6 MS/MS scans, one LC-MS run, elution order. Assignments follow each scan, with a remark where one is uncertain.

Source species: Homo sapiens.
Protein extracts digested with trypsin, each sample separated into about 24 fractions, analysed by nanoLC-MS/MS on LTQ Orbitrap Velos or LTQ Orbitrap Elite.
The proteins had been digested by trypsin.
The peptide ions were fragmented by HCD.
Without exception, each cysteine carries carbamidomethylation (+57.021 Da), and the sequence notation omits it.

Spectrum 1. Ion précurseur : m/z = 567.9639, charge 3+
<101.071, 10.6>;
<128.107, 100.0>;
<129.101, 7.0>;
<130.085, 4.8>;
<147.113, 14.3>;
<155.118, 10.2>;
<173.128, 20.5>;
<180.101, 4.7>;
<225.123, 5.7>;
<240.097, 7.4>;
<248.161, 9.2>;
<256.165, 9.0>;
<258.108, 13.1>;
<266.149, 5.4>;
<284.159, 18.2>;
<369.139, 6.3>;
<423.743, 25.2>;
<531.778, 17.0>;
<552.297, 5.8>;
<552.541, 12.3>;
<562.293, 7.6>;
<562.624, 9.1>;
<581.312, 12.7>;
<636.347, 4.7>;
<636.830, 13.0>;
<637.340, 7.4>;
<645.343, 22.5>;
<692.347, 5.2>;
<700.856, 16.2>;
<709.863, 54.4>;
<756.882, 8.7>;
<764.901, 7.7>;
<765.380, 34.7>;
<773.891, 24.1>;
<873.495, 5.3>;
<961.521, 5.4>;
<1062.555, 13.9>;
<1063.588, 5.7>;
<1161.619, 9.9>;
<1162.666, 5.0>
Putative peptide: (ac)-LQEQVTDLRSQNTK (99%)
Matched intensity: 79% | Source protein: Nucleoprotein TPR (TPR, P12270) | Order not shown by the fragments: T6-D7, L8-N12
Assignments: {"immonium Q": 101.071, "a1": 128.107, "y1-18": 129.101, "y1-17": 130.085, "y1": 147.113, "internal-QE-18": 240.097, "y2": 248.161, "a2": 256.165, "internal-QE": 258.108, "b2-18": 266.149, "b2": 284.159, "y7^2": 423.743, "y9^2": 531.778, "precursor-17^3": 562.293, "precursor-17^3 13C": 562.624, "y10^2": 581.312, "y11-17^2": 636.830, "y11^2": 645.343, "y12-18^2": 700.856, "y12^2": 709.863, "y13-17^2": 765.380, "y13^2": 773.891, "y9": 1062.555, "y10": 1161.619}

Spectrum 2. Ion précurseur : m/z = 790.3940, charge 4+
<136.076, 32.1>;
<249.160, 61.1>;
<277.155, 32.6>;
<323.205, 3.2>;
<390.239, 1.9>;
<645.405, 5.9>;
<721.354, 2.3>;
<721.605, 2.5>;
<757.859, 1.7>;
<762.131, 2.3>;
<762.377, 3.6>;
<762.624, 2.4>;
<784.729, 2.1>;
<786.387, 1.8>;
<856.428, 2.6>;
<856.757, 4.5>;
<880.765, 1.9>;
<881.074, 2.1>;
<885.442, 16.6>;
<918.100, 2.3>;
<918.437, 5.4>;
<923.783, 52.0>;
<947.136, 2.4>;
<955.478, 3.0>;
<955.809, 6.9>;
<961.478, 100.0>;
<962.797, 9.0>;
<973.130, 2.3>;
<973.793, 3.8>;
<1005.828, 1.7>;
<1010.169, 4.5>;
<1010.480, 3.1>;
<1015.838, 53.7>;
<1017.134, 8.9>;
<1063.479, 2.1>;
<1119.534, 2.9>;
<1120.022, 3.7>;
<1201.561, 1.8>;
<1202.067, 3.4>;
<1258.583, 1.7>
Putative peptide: IYIDSNNNPERFLRENPYYDSRVVGK (60%)
Assignments: {"immonium Y": 136.076, "a2": 249.160, "b2": 277.155, "y6^2": 323.205, "b3": 390.239, "y6": 645.405, "y25^4": 762.131, "y25^4 13C": 762.377, "y25^4 13C2": 762.624, "y21^3": 856.428, "y21^3 13C": 856.757, "y22^3": 885.442, "y23^3": 923.783, "y24^3": 961.478, "y25^3": 1015.838}

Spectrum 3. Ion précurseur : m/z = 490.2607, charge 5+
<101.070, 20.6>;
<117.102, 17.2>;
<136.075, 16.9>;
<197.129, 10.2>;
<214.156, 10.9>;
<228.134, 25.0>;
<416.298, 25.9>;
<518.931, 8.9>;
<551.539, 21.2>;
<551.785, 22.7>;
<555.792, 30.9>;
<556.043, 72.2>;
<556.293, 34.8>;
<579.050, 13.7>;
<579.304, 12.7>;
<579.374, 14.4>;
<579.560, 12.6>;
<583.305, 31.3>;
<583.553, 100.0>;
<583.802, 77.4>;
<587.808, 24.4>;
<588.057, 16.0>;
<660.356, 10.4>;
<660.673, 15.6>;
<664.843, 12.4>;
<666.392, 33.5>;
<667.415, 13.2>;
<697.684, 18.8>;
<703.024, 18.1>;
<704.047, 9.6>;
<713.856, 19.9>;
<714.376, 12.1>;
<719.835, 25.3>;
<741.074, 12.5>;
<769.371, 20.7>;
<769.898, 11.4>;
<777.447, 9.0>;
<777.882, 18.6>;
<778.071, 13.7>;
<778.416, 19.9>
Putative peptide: VQLQEAERRWEEVQSYIRK (90%)
Matched intensity: 21% | Source protein: Kinectin (KTN1, Q86UP2) | Order not shown by the fragments: V1-Q2, Q4-E12, V13-Q14, S15-Y16, I17-K19
Assignments: {"immonium Q": 101.070, "immonium Y": 136.075, "b2": 228.134, "y3": 416.298, "b12^3": 518.931, "y5": 666.392, "y16^3": 703.024, "b12-17^2": 769.371, "b12^2": 777.882}

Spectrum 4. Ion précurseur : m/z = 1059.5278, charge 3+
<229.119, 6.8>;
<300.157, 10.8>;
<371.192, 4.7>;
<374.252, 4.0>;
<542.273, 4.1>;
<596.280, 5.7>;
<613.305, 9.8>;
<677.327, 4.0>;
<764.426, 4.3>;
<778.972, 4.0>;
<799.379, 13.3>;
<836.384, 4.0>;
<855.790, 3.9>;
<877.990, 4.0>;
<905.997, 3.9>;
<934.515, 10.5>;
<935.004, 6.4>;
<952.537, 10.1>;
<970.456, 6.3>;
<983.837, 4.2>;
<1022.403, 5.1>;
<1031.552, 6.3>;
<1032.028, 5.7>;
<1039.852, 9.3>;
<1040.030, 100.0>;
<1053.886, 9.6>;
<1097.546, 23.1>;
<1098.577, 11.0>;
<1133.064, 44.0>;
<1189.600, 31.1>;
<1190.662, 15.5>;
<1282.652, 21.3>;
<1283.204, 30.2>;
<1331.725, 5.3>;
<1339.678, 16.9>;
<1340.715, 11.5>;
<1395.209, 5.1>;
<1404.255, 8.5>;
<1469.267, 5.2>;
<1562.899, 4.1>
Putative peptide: IDAAQNWLADPNGGPEGEEQIRGALAEARK (90%)
Matched intensity: 61% | Source protein: Vinculin (VCL, P18206) | Order not shown by the fragments: I1-D2, P11-E16, G17-E27, A28-K30
Assignments: {"b2": 229.119, "b3": 300.157, "b4": 371.192, "y3": 374.252, "internal-QNWL": 542.273, "b6": 613.305, "y14^2": 764.426, "b7": 799.379, "y20^2": 1040.030, "y21^2": 1097.546, "y22^2": 1133.064, "y23^2": 1189.600, "y24^2": 1282.652, "y25^2": 1339.678, "y26-17^2": 1395.209}

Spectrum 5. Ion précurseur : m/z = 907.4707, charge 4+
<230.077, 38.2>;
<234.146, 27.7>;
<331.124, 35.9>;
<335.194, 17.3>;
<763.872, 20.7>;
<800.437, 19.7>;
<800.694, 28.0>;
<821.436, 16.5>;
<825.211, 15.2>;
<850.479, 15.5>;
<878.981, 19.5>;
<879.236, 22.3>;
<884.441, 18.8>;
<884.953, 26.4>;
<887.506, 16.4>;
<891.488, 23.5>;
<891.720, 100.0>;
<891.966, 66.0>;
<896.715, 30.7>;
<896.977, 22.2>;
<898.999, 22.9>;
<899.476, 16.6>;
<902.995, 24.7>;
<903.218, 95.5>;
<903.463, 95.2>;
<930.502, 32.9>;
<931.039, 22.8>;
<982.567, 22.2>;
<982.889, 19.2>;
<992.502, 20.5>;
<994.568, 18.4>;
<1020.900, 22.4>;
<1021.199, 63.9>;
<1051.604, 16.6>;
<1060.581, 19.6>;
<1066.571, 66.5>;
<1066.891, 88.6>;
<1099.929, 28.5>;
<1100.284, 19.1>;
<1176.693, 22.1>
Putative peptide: DNTVHDLRQQM(ox)TALQSQLQQVQLERTTLTSK (60%)
Assignments: {"b2": 230.077, "y2": 234.146, "b3": 331.124, "y3": 335.194, "b15^2": 884.441, "precursor-17^4": 903.218, "precursor-17^4 13C": 903.463, "y16^2": 930.502, "y27^3": 1066.571}

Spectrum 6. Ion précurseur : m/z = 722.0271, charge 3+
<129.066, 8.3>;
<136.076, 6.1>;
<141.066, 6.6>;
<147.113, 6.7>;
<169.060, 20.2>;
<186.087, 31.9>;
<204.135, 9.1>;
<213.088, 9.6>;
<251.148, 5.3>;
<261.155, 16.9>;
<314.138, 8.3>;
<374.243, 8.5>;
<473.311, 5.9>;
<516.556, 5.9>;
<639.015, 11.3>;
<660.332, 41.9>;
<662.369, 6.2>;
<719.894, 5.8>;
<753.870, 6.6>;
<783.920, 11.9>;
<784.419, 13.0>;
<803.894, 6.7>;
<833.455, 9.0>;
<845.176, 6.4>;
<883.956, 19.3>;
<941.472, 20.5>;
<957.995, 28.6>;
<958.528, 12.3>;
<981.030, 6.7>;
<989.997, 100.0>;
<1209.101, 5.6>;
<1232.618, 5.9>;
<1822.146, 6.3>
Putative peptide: GQPDTVQDALRFTM(ox)DVIGGK (90%)
Matched intensity: 67% | Source protein: Tyrosine-protein phosphatase non-receptor type 23 (PTPN23, Q9H3S7) | Order not shown by the fragments: G1-Q2, T5-D15
Assignments: {"y1": 147.113, "b2-17": 169.060, "b2": 186.087, "y2": 204.135, "internal-PD": 213.088, "y3": 261.155, "y4": 374.243, "y5": 473.311, "y18^3": 660.332, "y16^2": 883.956, "y17^2": 941.472, "y18-64^2": 957.995, "y18^2": 989.997}